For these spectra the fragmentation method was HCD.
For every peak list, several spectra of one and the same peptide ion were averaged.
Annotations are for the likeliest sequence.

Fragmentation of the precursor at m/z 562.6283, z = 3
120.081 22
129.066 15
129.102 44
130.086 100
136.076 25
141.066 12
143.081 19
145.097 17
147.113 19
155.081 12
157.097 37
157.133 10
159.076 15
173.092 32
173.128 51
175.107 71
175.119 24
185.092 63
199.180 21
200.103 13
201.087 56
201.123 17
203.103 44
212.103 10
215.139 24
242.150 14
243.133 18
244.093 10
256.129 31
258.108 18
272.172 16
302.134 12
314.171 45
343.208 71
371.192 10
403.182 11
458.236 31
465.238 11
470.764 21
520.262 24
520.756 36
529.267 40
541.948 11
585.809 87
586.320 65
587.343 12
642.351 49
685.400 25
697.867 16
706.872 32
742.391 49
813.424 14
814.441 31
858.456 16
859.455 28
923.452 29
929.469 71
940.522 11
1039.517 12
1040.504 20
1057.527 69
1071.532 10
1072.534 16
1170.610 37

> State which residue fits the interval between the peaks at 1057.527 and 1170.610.
The match is leucine or isoleucine (L/I): gap 113.083, residue mass 113.084.

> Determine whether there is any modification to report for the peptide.
No.

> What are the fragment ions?
* 175.119 = y1 +R
* 272.172 = y2 +P
* 343.208 = y3 +A
* 458.236 = y4 +D
* 685.400 = y6 +VK
* 814.441 = y7 +E
* 929.469 = y8 +D
* 465.238 = y8^2
* 1057.527 = y9 +Q
* 529.267 = y9^2
* 1170.610 = y10 +I
* 585.809 = y10^2
* 642.351 = y11^2 +I
* 706.872 = y12^2 +E
* 742.391 = y13^2 +A
* 203.103 = b2 +TT
* 403.182 = b4 +AE
* 1039.517 = y9-H2O
* 1040.504 = y9-NH3
* 520.262 = y9-H2O^2
* 520.756 = y9-NH3^2
* 697.867 = y12-H2O^2
* 185.092 = b2-H2O
* 256.129 = b3-H2O
* 175.107 = a2
* 145.097 = int TA-CO
* 155.081 = int TA-H2O
* 173.092 = int TA
* 201.087 = int AE
* 215.139 = int EI-CO
* 242.150 = int IQ
* 243.133 = int EI
* 244.093 = int QD
* 302.134 = int TAE
* 314.171 = int AEI
* 586.320 = y10^2 M+1

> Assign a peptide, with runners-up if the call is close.
TTAEIIQDEVKDAPR
Certainty: 99%